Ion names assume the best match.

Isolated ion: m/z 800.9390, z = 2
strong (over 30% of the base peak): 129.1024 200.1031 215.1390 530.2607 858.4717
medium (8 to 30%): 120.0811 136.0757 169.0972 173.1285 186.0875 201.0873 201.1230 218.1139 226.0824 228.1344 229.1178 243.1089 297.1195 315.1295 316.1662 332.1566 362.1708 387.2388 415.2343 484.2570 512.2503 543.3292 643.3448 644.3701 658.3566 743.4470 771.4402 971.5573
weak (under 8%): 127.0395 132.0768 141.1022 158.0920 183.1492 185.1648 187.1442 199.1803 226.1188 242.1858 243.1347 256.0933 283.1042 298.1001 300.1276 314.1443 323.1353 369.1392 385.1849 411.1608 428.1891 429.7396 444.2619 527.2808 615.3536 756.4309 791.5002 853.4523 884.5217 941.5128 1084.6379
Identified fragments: 530.2607 int. PAFVD | 200.1031 y2-H2O | 858.4717 b8 | 201.0873 y2-NH3 | 316.1662 int. PAF | 971.5573 b9 | 173.1285 a2 | 643.3448 int. PAFVDI | 120.0811 immonium F | 415.2343 int. PAFV | 218.1139 y2 | 201.1230 b2 | 644.3701 b6 | 315.1295 y3-NH3 | 743.4470 b7 | 332.1566 y3 | 362.1708 int. FVD | 444.2619 int. KPAF | 300.1276 int. NAN | 428.1891 int. NANQ | 314.1443 y3-H2O | 385.1849 y4-H2O | 429.7396 b8++ | 1084.6379 b10
Match: SLKPAFVDIINANQA
Probability correct: 99%
Mods: none | Elemental formula: C72H117N19O22 | Monoisotopic mass: 1599.8621 Da | Error: +0.9 ppm | Explained intensity: 44% | Backbone bonds with an ion: 8 of 14 | Precursor neutral mass: 1599.863 Da | Peptide ends: one end was not made by the enzyme | Order not fixed by the main ion series: S1-L2, K3-F6, N11-A12, Q14-A15

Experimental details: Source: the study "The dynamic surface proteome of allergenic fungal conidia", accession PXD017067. Conditions of this sample: organism: Alternaria alternata; material: resting conidia. Digestion enzyme: trypsin. Spectra from Q Exactive.